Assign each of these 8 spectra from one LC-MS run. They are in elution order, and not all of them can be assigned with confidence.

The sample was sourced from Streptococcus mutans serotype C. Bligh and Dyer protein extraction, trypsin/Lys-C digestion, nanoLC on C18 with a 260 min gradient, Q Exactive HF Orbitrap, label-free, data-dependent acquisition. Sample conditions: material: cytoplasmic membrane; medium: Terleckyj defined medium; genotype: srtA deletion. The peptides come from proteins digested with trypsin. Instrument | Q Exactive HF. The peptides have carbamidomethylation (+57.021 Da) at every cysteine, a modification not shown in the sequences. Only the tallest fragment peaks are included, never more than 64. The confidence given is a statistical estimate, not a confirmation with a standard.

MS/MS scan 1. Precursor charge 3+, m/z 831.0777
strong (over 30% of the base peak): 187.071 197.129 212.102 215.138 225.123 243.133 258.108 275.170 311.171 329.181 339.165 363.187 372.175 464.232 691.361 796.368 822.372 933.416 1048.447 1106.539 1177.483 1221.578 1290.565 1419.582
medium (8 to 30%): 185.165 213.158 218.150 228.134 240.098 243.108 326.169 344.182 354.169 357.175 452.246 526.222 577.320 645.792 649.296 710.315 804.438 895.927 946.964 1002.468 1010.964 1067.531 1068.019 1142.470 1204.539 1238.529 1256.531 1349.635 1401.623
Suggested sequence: EGAVLETAQNQKN(+0.98)GNMINLTTDK at M+1 (prob. 85%)
Modified residues: deamidation on N13; Explained intensity: 38%; Protein match: Dextranase (IGS65_007010, A0AAX1K1K9); Location: 141-163; Neutral mass: 2490.211 Da (M+1 peak)
Assignments:
| m/z | ion |
|---|---|
| 187.07 | b2 |
| 228.13 | int(GAV) |
| 240.10 | b3-H2O |
| 258.11 | b3 |
| 326.17 | int(LET-H2O) |
| 329.18 | a4 |
| 339.17 | b4-H2O |
| 344.18 | int(LET) |
| 357.18 | b4 |
| 363.19 | y3 |
| 452.25 | b5-H2O |
| 464.23 | y4 |
| 577.32 | y5 |
| 691.36 | y6 |
| 804.44 | y7 |
| 895.93 | y16++ |
| 1002.47 | y18-NH3++ |
| 1010.96 | y18++ |
| 1067.53 | y19++ |
| 1106.54 | y10 |
| 1204.54 | y11-NH3 |
| 1221.58 | y11 |

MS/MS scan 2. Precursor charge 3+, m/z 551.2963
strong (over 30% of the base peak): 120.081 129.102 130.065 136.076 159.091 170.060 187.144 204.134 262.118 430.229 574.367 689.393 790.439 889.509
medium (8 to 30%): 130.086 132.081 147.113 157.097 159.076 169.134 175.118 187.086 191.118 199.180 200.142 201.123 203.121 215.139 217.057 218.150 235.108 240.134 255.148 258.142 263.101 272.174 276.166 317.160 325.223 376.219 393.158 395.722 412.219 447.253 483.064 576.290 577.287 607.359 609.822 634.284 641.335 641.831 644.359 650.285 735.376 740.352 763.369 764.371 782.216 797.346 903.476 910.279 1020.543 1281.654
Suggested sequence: VGTIGGFMVTN(+0.98)GKITR (prob. 99%)
Modified residues: deamidation on N11; Explained intensity: 40%; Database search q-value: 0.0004; Protein match: Translation initiation factor IF-2 (infB, Q8DVP9); Location: 838-853; Neutral mass: 1650.867 Da
Assignments:
| m/z | ion |
|---|---|
| 120.08 | F immonium |
| 129.10 | a2 |
| 157.10 | b2 |
| 175.12 | y1 |
| 240.13 | b3-H2O |
| 258.14 | b3 |
| 262.12 | int(GGF) |
| 276.17 | y2 |
| 393.16 | int(GGFM) |
| 395.72 | y7++ |
| 574.37 | y5 |
| 641.34 | y12++ |
| 641.83 | y12++ isotope |
| 689.39 | y6 |
| 763.37 | b8 |
| 790.44 | y7 |
| 889.51 | y8 |
| 1020.54 | y9 |
| 1281.65 | y12 |

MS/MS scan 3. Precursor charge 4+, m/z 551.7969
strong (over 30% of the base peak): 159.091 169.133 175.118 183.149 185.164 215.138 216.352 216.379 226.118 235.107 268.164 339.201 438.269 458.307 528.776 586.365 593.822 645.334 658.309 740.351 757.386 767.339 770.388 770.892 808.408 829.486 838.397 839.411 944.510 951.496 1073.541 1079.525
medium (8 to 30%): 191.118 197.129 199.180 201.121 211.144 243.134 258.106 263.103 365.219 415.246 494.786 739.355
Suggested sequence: EGFVKDIEVIEDDKQGIIR at M+1 (prob. 90%)
Modified residues: none; Explained intensity: 19%; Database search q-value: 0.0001; Protein match: Small ribosomal subunit protein uS8 (rpsH, A0AAX1K0X3); Location: 43-61; Neutral mass: 2203.158 Da (M+1 peak)
Assignments:
| m/z | ion |
|---|---|
| 175.12 | y1 |
| 415.25 | y7++ |
| 458.31 | y4 |
| 586.37 | y5 |
| 593.82 | y10++ |
| 829.49 | y7 |
| 944.51 | y8 |

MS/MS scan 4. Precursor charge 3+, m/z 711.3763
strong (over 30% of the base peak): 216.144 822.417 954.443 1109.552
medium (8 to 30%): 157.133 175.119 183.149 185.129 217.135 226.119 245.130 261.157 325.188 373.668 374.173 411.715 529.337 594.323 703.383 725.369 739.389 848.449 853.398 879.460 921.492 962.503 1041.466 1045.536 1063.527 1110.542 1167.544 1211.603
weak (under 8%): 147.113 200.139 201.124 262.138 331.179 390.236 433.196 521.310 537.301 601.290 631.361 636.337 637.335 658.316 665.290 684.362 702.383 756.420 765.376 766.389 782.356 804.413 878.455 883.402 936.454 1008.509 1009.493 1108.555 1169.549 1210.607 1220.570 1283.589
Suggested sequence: KSVTIGFDNTFVPMGFKDK at M+1 (prob. 90%)
Modified residues: none; Explained intensity: 34%; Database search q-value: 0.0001; Protein match: Amino acid ABC transporter substrate-binding protein (IGS65_002410, A0AAX1K3R8); Location: 40-58; Neutral mass: 2131.107 Da (M+1 peak)
Assignments:
| m/z | ion |
|---|---|
| 147.11 | y1 |
| 262.14 | y2 |
| 390.24 | y3 |
| 411.72 | y7++ |
| 529.34 | b5 |
| 537.30 | y4 |
| 594.32 | y5 |
| 725.37 | y6 |
| 804.41 | y7-H2O |
| 822.42 | y7 |
| 848.45 | b8 |
| 921.49 | y8 |
| 962.50 | b9 |
| 1045.54 | b10-H2O |
| 1063.53 | b10 |
| 1210.61 | b11 |
| 1211.60 | b11 isotope |

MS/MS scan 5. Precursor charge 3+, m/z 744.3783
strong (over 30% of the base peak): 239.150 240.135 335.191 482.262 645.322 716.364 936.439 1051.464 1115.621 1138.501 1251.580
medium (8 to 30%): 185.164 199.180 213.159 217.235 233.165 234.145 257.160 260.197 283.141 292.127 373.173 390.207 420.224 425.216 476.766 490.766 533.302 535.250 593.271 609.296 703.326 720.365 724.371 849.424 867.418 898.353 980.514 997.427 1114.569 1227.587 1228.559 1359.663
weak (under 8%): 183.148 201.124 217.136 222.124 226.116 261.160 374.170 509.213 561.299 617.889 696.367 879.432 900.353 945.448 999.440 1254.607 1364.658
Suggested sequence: KQYN(+0.98)GKFILSDGYAYFTSK (prob. 90%)
Modified residues: deamidation on N4; Explained intensity: 64%; Protein match: MFS transporter (IGS65_006205, A0AAX1K0G0); Location: 290-308; Neutral mass: 2230.113 Da
Assignments:
| m/z | ion |
|---|---|
| 201.12 | int(LS) |
| 233.17 | int(FI-CO) |
| 234.15 | y2 |
| 239.15 | b2-H2O |
| 240.14 | b2-NH3 |
| 257.16 | b2 |
| 261.16 | int(FI) |
| 292.13 | int(QY) |
| 335.19 | y3 |
| 373.17 | int(LSDG) |
| 420.22 | b3 |
| 425.22 | b7-H2O++ |
| 482.26 | y4 |
| 490.77 | b8++ |
| 535.25 | b4 |
| 645.32 | y5 |
| 716.36 | y6 |
| 720.37 | b6 |
| 849.42 | b7-H2O |
| 879.43 | y7 |
| 936.44 | y8 |
| 980.51 | b8 |
| 1051.46 | y9 |
| 1138.50 | y10 |
| 1251.58 | y11 |
| 1364.66 | y12 |

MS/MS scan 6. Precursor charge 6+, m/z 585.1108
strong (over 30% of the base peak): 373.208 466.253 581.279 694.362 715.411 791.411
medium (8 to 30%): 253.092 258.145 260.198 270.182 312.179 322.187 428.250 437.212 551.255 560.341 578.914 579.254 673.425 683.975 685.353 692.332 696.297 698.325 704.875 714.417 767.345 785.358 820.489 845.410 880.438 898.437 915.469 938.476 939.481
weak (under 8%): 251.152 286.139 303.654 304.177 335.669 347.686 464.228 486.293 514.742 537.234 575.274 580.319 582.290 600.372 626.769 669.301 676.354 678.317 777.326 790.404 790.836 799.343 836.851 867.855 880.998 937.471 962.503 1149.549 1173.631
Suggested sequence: ALHDNFSIKEGLMTTIHAYTGDQMVLDGPHR and a calcium ion in place of two protons (+37.947 Da), position not fixed by the fragments (prob. 40%)
Neutral mass: 3504.621 Da
Assignments:
| m/z | ion |
|---|---|
| 251.15 | int(LH) |
| 253.09 | int(HD) |
| 258.15 | int(KE) |
| 286.14 | int(LDG) |
| 304.18 | b3-H2O |
| 312.18 | y2 |
| 322.19 | b3 |
| 347.69 | y6++ |
| 428.25 | int(IKEG) |
| 437.21 | b4 |
| 466.25 | y4 |
| 551.26 | b5 |
| 578.91 | y15+++ |
| 579.25 | y15+++ isotope |
| 581.28 | y5 |
| 676.35 | y6-H2O |
| 683.98 | y18+++ |
| 694.36 | y6 |
| 698.33 | b6 |
| 767.35 | b7-H2O |
| 785.36 | b7 |
| 790.84 | y14-NH3++ |
| 799.34 | y14++ |
| 880.44 | b8-H2O |
| 898.44 | b8 |

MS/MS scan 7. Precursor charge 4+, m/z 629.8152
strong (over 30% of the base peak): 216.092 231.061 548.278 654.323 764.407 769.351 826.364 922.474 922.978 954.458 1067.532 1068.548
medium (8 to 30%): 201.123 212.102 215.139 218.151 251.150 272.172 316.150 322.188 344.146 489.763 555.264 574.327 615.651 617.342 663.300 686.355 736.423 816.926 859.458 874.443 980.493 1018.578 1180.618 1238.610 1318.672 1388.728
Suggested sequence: IN(+0.98)DLTDPNMLAHLLKYDSTQGR (prob. 75%); INDLTDPN(+0.98)MLAHLLKYDSTQGR (prob. 15%)
Too few site-determining ions to place the modification firmly.
Protein match: Glyceraldehyde-3-phosphate dehydrogenase (gapC, Q8DVV3); Location: 32-53; Neutral mass: 2515.232 Da
Assignments, taking the likeliest candidate:
| m/z | ion |
|---|---|
| 201.12 | a2 |
| 316.15 | a3 |
| 322.19 | int(LAH) |
| 344.15 | b3 |
| 548.28 | y5 |
| 663.30 | y6 |
| 686.36 | y12-NH3++ |
| 816.93 | y14++ |
| 826.36 | y7 |
| 922.47 | y16++ |
| 922.98 | y16++ isotope |
| 954.46 | y8 |
| 1067.53 | y9 |
| 1180.62 | y10 |
| 1388.73 | y12 |

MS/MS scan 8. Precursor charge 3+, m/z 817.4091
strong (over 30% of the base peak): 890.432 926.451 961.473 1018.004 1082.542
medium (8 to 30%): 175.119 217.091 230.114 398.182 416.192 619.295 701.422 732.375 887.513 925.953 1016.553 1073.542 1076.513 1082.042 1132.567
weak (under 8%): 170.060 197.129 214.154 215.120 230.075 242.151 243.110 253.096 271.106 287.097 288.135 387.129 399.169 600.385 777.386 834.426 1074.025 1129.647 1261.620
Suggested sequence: WTQIAAPELSAALDQTIGNSWR plus a sodium ion in place of a proton (+21.982 Da), site not determined (prob. 90%)
Protein match: Alpha-1,4 glucan phosphorylase (IGS65_001035, A0AAX1K3M9); Location: 459-480; Neutral mass: 2449.205 Da
Assignments:
| m/z | ion |
|---|---|
| 175.12 | y1 |
| 214.15 | int(QI-CO) |
| 230.11 | int(TQ) |
| 242.15 | int(QI) |
| 288.14 | b2 |
| 398.18 | b3-H2O |
| 399.17 | b3-NH3 |
| 416.19 | b3 |
| 619.30 | y5 |
| 732.38 | y6 |
| 890.43 | y16++ |
| 925.95 | y17++ |
| 926.45 | y17++ isotope |
| 961.47 | y8 |
| 1018.00 | y19++ |
| 1073.54 | y20-NH3++ |
| 1076.51 | y9 |
| 1082.04 | y20++ |
| 1082.54 | y20++ isotope |
| 1132.57 | y21++ |
| 1261.62 | b12 |